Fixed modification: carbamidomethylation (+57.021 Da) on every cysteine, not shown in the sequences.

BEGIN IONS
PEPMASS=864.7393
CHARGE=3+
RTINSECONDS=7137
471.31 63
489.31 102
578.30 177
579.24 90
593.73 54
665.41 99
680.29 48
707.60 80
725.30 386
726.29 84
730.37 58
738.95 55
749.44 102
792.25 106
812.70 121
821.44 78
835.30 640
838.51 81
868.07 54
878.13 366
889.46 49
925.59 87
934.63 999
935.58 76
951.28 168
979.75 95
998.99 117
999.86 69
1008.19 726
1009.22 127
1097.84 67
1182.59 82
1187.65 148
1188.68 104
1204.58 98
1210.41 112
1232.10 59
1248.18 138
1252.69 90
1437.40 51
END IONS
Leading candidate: NSLLGM(ox)EGANSIFSGFLLFPDM(ox)EA
Confidence in the match: 90%
Alternative assignments: none close
Mods: oxidation on M6 and oxidation on M22 | Precursor mass error: +1.4 ppm | Explained intensity: 59% | Bond coverage: 6 of 23 | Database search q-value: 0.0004 | Source protein: Complement C1q subcomponent subunit B (C1QB, P02746) | Location: 230-253 | Organism: Homo sapiens | Observed mass: 2591.196 Da | Order taken from the database: N1-A9, N10-F16, P20-M22, E23-A24
Fragment annotation:
* 578.30 = y5
* 725.30 = y6
* 838.51 = y7
* 951.28 = y8
* 889.46 = b9
* 821.44 = b16^2
* 878.13 = b17^2
* 934.63 = b18^2
* 1008.19 = b19^2
* 1187.65 = b22^2
* 738.95 = b15-18^2
* 812.70 = b16-18^2
* 925.59 = b18-18^2
* 998.99 = b19-18^2
* 579.24 = y5 iso1
* 726.29 = y6 iso1

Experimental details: Source species: Homo sapiens. Experimental condition: material: blood plasma, immunodepleted of 14 abundant proteins. Proteolysis: trypsin. Note that the data were acquired on LTQ Orbitrap Elite with CID fragmentation. MS2 resolution: low (0.5 m/z tolerance).